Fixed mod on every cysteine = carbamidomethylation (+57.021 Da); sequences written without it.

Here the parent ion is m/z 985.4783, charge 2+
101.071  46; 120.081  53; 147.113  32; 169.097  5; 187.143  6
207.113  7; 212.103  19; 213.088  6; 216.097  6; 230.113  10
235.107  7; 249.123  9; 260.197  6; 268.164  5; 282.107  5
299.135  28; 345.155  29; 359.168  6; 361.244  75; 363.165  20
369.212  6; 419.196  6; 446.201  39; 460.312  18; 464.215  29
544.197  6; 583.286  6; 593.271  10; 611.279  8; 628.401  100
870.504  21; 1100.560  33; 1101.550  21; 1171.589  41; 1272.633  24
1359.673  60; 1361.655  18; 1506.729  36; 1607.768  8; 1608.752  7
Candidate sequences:
1. FSQTFSTADDNQPAVTIK | confident, 99%
Monoisotopic mass: 1968.9429 Da
Backbone bonds with an ion: 13 of 17
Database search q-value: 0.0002
Ions assigned:
immonium Q: 101.07
immonium F: 120.08
y1: 147.11
int. PA: 169.10
a2: 207.11
int. QT-H2O: 212.10
int. SQ: 216.10
int. QT: 230.11
b2: 235.11
int. TF: 249.12
y2: 260.20
int. PAV: 268.16
b3-H2O: 345.16
y3: 361.24
b3: 363.17
int. PAVT: 369.21
b4-H2O: 446.20
y4: 460.31
b4: 464.22
a5: 583.29
b5-H2O: 593.27
b5: 611.28
y6: 628.40
y8: 870.50
y10: 1100.56
y11: 1171.59
y12: 1272.63
y13: 1359.67
y14: 1506.73
y15: 1607.77

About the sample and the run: Protease used: trypsin. Which instrument and fragmentation? Q Exactive HF and HCD.